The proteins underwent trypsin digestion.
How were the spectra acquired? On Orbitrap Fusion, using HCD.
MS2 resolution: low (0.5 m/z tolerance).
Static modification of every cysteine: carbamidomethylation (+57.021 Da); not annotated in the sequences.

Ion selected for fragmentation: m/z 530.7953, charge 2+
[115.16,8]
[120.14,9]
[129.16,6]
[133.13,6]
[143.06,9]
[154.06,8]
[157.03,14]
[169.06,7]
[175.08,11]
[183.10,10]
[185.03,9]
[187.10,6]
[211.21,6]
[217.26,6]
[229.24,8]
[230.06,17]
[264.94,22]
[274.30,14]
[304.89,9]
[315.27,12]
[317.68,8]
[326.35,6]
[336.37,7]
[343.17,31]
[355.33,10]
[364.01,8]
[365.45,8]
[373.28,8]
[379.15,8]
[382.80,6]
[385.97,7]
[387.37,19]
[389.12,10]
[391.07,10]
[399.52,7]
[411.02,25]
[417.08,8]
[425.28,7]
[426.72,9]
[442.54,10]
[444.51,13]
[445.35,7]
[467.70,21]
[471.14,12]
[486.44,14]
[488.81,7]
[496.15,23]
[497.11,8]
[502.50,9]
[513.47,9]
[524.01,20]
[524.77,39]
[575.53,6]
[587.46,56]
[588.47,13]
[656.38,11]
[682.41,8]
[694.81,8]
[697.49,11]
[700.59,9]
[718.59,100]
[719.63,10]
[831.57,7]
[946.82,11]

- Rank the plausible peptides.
  (carb)-ADIMTVLVR, fairly high

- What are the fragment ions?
  175.08 -> y1+, 274.30 -> y2+, 387.37 -> y3+, 486.44 -> y4+, 587.46 -> y5+, 718.59 -> y6+, 831.57 -> y7+, 946.82 -> y8+, 115.16 -> b1+, 230.06 -> b2+, 343.17 -> b3+, 575.53 -> b5+, 700.59 -> y6-H2O+, 656.38 -> b6-H2O+, 315.27 -> a3+, 588.47 -> y5+ isotope, 719.63 -> y6+ isotope

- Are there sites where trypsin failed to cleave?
  No site was missed.

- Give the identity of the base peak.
  At m/z 718.59 the ion is y6+, which denotes the last 6 residues (MTVLVR), charge 1+.